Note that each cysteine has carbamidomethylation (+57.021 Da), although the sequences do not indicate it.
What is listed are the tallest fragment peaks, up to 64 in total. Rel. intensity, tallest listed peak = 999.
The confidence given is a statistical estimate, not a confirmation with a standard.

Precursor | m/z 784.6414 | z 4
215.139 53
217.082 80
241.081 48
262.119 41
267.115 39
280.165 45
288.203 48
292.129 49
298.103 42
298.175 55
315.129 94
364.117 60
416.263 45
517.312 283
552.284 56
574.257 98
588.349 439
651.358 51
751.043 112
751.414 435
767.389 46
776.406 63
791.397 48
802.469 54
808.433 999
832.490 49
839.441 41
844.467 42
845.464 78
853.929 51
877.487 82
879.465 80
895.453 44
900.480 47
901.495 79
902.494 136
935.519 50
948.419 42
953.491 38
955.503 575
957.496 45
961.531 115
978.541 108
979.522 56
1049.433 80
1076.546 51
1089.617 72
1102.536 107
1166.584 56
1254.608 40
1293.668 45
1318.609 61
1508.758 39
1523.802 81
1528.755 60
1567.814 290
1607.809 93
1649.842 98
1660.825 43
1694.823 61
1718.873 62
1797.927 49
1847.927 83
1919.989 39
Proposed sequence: GQESEVTGVK[Carbamyl]IHAEVPLSEM[Oxidation]FGYATQLR
Reliability: unlikely, 35%
Close rivals: none
Fragment annotation: int ES 217.082, int PLS-H2O 280.165, y2+ 288.203, int GYA 292.129, b3-NH3+ 298.103, int PLS 298.175, b3+ 315.129, int SEM[Oxidation] 364.117, y3+ 416.263, y4+ 517.312, int PLSEM[Oxidation] 574.257, y5+ 588.349, y6+ 751.414, y7-NH3+ 791.397, y7+ 808.433, b17-H2O++ 900.480, y8+ 955.503, y9+ 1102.536, y11-CH4SO+ 1254.608, y11+ 1318.609, y13+ 1528.755, b15+ 1607.809

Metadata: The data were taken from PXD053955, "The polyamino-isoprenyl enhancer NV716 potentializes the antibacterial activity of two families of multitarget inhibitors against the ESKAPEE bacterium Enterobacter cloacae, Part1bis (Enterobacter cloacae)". Species: Enterobacter cloacae. Conditions of this sample: strain: ATCC 23355; material: cell lysate; extract: streptavidin enrichment of click-labelled proteins. Digestion: trypsin. The data come from Q Exactive Plus. Note that fragments of known charge are reported as if singly charged.